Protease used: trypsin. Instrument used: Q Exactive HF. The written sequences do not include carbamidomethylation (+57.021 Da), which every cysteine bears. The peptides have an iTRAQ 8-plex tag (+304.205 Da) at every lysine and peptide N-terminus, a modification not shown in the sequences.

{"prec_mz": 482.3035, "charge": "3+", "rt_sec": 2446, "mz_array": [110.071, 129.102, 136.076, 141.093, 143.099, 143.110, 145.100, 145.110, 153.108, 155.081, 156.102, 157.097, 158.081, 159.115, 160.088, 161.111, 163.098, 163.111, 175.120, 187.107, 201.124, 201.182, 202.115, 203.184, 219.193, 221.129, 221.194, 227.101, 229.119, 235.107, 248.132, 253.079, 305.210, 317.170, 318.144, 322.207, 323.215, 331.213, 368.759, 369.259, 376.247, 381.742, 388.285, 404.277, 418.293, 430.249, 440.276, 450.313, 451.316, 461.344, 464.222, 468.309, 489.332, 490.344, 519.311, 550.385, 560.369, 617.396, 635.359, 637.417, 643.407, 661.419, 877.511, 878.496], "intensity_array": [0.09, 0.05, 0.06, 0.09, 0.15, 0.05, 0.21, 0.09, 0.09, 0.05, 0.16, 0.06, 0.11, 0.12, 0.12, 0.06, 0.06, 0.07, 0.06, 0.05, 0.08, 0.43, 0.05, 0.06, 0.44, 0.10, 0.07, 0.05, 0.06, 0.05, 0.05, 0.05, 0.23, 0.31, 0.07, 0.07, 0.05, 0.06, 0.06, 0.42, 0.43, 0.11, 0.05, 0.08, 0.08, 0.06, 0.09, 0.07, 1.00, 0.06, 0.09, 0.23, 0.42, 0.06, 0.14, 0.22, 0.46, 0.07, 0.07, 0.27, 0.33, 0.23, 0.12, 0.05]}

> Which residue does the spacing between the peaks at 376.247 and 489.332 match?
A difference of 113.085 is observed; it matches leucine or isoleucine (L/I), residue mass 113.084.

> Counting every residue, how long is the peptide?
Residue count: 8.

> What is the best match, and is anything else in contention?
ALATFSVK
Certainty: confident

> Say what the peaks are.
cleaved tag = 305.210 | b1 = 376.247 | y1 = 451.316 | b2 = 489.332 | y2 = 550.385 | b3 = 560.369 | y3 = 637.417 | b4-H2O = 643.407 | b4 = 661.419 | b6-H2O = 877.511